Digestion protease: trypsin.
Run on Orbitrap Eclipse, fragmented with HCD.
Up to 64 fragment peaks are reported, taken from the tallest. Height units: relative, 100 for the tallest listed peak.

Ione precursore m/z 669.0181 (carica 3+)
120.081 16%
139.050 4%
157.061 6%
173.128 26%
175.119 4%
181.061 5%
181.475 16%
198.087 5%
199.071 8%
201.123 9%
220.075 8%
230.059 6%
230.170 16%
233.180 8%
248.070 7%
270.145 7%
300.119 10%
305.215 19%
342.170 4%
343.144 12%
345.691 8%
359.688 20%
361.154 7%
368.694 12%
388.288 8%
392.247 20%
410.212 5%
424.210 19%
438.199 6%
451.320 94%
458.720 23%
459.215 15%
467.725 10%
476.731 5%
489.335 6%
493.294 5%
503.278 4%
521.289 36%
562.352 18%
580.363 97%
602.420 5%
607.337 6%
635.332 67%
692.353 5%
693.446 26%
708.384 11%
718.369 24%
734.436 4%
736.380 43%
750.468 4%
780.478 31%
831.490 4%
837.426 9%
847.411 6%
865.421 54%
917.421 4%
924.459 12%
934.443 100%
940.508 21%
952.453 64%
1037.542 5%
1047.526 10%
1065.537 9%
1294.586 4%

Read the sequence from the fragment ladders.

In neutral form, the 3+ precursor at m/z 669.0181 has a mass of 2004.032 Da.

The y-ion series, read from the C-terminus, with a start of 19.018 (water plus a proton):
y1 451.320: +432.302 = K(+304.21)
y2 580.363: +129.043 = E
y3 693.446: +113.083 = L/I
y4 780.478: +87.032 = S
y5 940.508: +160.030 = C(+57.02)
From the last y ion up to MH+: 1064.53 = a gap (residues unknown)

The b series is read from the N-terminus and starts from a proton (1.007):
b1 392.247: +391.240 = S with the terminal +304.21
b2 521.289: +129.042 = E
b3 635.332: +114.043 = N
b4 736.380: +101.048 = T
b5 865.421: +129.041 = E
b6 952.453: +87.032 = S
b7 1065.537: +113.084 = L/I

Peptide matched to the spectrum: [+304.2071]-SENTESIC[+57.0215]SLEK[+304.2071], computed mass 2004.033 Da. The steps do not tell L from I, so the letters chosen there are not shown by the ladders.

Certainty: secure, 99%
Matched peaks: 934.443 b6-H2O, 580.363 y2, 451.320 y1, 635.332 b3, 952.453 b6, 865.421 b5, 736.380 b4, 521.289 b2, 780.478 y4, 173.128 SI-CO internal, 693.446 y3, 718.369 b4-H2O, 940.508 y5, 392.247 b1, 305.215 whole tag, 562.352 y2-H2O, 343.144 SIC[+57.0215]-H2O internal, 924.459 a6, 708.384 a4, 1047.526 b7-H2O, 1065.537 b7, 201.123 SI internal, 837.426 a5, 220.075 C[+57.0215]S-CO internal, 248.070 C[+57.0215]S internal, 361.154 SIC[+57.0215] internal, 230.059 C[+57.0215]S-H2O internal, 607.337 a3, 847.411 b5-H2O, 1037.542 a7, 493.294 a2, 1294.586 b9-H2O, 503.278 b2-H2O